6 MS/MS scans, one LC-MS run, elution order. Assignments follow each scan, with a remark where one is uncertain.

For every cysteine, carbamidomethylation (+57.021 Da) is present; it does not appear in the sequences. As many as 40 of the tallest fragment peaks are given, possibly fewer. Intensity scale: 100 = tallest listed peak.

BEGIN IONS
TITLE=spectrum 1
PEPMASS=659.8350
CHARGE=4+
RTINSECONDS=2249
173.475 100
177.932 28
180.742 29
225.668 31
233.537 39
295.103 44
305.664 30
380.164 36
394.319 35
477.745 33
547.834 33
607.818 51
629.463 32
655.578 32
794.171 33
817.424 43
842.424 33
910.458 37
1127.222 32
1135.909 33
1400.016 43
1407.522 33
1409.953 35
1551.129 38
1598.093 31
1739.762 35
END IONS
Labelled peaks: none
Leading candidate: no reliable match
Measured neutral mass: 2635.311 Da

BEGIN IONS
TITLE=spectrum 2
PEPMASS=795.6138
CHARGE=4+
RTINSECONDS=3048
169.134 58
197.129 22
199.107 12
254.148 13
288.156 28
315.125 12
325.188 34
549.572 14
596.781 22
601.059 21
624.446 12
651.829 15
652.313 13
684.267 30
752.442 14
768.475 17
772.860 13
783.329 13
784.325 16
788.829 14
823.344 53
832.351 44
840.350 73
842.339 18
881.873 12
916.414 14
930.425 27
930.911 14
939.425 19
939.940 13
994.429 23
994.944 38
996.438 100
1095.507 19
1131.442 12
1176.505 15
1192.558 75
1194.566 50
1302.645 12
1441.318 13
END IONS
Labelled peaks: PV-CO internal 169.13, PV internal 197.13, TP internal 199.11, PVG internal 254.15, PVQ internal 325.19, y11++ 596.78, y12-NH3++ 652.31, y5 684.27, y6 783.33, b16++ 788.83, b17-H2O++ 823.34, b17++ 832.35, y7 840.35, b19++ 930.43, y8 939.43, b20++ 994.43, y9 996.44, y10 1095.51, b12 1176.51, y11 1192.56
Leading candidate: ASGASDTPHHQSPSSESPVQPVGVGVCSMMR, strong
Theoretical neutral mass: 3178.4230 Da | Protein match: Guanidino acid hydrolase, mitochondrial (Agmat, A2AS89) | Measured neutral mass: 3178.426 Da

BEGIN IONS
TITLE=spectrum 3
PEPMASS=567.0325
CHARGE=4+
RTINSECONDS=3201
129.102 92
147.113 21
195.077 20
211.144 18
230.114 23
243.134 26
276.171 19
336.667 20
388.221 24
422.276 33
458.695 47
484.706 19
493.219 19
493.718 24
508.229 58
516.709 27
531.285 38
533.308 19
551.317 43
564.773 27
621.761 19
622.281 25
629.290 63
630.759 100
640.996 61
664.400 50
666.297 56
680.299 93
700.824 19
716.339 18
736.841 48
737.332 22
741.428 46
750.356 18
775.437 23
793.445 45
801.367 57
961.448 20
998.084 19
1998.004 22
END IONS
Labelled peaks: y1-H2O 129.10, y1 147.11, b2 230.11, LE internal 243.13, FK internal 276.17, y6-H2O++ 388.22, y3 422.28, y4-H2O 533.31, y4 551.32, b12-H2O++ 621.76, b12++ 630.76, y17+++ 641.00, y5 664.40, b13++ 680.30, b14++ 736.84, y6-H2O 775.44, y6 793.45, b15++ 801.37
Leading candidate: TQDPAKAPNSPDVLEIEFKK and a calcium ion in place of two protons (+37.947 Da), position not fixed by the fragments, weak
Measured neutral mass: 2264.101 Da

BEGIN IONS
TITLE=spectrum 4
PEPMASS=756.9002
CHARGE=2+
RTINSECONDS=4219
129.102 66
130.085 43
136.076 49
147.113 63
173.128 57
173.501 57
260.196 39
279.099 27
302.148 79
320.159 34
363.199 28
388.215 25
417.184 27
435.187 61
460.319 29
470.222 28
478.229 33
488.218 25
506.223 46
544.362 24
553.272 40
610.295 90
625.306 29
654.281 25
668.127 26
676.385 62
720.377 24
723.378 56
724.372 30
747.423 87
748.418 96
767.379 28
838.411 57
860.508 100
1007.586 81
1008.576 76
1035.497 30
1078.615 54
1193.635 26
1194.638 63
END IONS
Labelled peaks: a1 129.10, y1-NH3 130.09, imm. Y 136.08, y1 147.11, y2 260.20, YD internal 279.10, b2-H2O 302.15, b2 320.16, b3 435.19, a4 478.23, b4-H2O 488.22, b4 506.22, y6 676.39, y7 747.42, y8 860.51, y9 1007.59, y10 1078.62, y11 1193.64
Leading candidate: [Formyl]-KYDAFLASESLIK, moderate; alternatively K[Formyl]YDAFLASESLIK, very weak
Protein match: Large ribosomal subunit protein uL1 (Rpl10a, P53026) | Measured neutral mass: 1511.786 Da

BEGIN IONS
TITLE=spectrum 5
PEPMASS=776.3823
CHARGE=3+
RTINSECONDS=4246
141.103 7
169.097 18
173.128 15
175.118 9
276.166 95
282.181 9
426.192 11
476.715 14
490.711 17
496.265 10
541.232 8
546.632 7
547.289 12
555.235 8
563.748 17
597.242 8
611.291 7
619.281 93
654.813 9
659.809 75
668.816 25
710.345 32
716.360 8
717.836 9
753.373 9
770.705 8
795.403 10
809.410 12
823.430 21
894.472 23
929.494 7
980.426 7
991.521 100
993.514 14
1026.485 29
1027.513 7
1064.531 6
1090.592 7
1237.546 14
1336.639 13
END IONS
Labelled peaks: PA-CO internal 141.10, PA internal 169.10, a2 173.13, y1 175.12, y2 276.17, PAI internal 282.18, y9++ 496.27, y5 547.29, b10++ 619.28, b11-H2O++ 659.81, b11++ 668.82, y6 710.35, precursor-NH3+++ 770.71, b7-H2O 795.40, b14++ 809.41, y7 823.43, y8 894.47, b8 980.43, y9 991.52, b18++ 1026.49, y10 1090.59, b10 1237.55, b11 1336.64
Leading candidate: SLGQWLQEEKVPAIYGVDTR with a calcium ion in place of two protons (+37.947 Da) (unlocalised), weak
Measured neutral mass: 2326.125 Da

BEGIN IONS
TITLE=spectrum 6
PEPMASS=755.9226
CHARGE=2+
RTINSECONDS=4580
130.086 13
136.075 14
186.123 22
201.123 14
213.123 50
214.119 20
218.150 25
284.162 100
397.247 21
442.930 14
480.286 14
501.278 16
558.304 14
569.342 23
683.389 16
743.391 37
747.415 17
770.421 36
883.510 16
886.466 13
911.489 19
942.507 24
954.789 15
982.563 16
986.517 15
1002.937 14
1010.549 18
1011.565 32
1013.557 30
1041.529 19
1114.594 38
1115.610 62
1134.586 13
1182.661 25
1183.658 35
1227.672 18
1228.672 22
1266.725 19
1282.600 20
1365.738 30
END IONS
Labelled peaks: y1-NH3 130.09, y2-NH3 201.12, b2 213.12, y2 218.15, b3 284.16, b4 397.25, b5-H2O 480.29, y4 501.28, precursor-NH3++ 747.42, b9 911.49, y8 942.51, a10 982.56, b10 1010.55, y9 1013.56, y10 1114.59, y11 1227.67, y11 iso1 1228.67
Leading candidate: [Formyl]-LAALTAADRVPWAK, strong
Theoretical neutral mass: 1509.8304 Da | Protein match: Carnitine O-palmitoyltransferase 1, liver isoform (Cpt1a, P97742) | Measured neutral mass: 1509.831 Da

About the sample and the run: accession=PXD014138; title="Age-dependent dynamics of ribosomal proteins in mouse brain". Origin (species): Mus musculus. Conditions of this sample: strain: CD-1 IGS. Proteins were subjected to digestion with trypsin. Acquired on Orbitrap Fusion.